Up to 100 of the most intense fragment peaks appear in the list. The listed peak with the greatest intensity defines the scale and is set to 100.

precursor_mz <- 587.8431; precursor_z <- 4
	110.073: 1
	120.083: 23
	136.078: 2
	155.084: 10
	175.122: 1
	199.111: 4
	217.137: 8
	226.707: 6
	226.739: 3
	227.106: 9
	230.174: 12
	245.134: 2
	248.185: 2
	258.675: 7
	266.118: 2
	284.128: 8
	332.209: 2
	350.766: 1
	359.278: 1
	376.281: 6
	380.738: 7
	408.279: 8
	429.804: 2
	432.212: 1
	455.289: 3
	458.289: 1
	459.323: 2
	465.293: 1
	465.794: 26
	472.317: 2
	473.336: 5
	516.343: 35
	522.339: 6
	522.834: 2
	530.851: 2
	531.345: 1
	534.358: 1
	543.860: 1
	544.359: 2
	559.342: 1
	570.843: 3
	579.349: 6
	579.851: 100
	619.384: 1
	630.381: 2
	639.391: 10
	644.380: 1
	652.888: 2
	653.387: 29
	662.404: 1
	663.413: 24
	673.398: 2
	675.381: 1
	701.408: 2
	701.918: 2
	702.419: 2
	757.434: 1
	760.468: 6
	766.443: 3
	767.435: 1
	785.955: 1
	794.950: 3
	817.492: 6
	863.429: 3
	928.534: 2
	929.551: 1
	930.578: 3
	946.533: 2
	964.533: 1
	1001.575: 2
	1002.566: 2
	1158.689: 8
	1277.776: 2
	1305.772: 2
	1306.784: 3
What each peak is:
376.281 → y1+ +K[TMT6plex]
459.323 → y2+ +T[Dehydrated]
516.343 → y3+ +G
258.675 → y3++
663.413 → y4+ +F
332.209 → y4++
760.468 → y5+ +P
380.738 → y5++
817.492 → y6+ +G
946.533 → y7+ +E
350.766 → b2++ +[TMT6plex]-K[TMT6plex]L
408.279 → b3++ +D
930.578 → b4+ +D
465.794 → b4++
522.339 → b5++ +I
1158.689 → b6+ +D
579.851 → b6++
1305.772 → b7+ +F
653.387 → b7++
701.918 → b8++ +P
766.443 → b9++ +E
794.950 → b10++ +G
928.534 → y7-H2O+
570.843 → b6-H2O++
644.380 → b7-H2O++
757.434 → b9-H2O++
1277.776 → a7+
155.084 → int(GP)
199.111 → int(PE-CO)
217.137 → int(FP-CO)
227.106 → int(PE)
245.134 → int(FP)
266.118 → int(PEG-H2O)
284.128 → int(PEG)
120.083 → F immonium
230.174 → intact tag
522.834 → b5++ 13C
702.419 → b8++ 13C
929.551 → y7-H2O+ 13C
1306.784 → b7+ 13C
Best hit: [TMT6plex]-K[TMT6plex]LDDIDFPEGPFGT[Dehydrated]K[TMT6plex] - 90%
Modified residues: a TMT 6/10/11-plex tag on the N-terminus, a TMT 6/10/11-plex tag on K1, dehydration on T14 and a TMT 6/10/11-plex tag on K15
Molecular formula: C101[13C]12H173N20[15N]3O30
Precursor mass error: +17.0 ppm
Cleavages seen: 13 of 14
Order not shown by the fragments: K1-L2

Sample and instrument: Sample origin: Arabidopsis thaliana. Experimental condition: material: whole seedlings. The peptides result from digestion with trypsin. Recorded with HCD fragmentation (instrument: Q Exactive).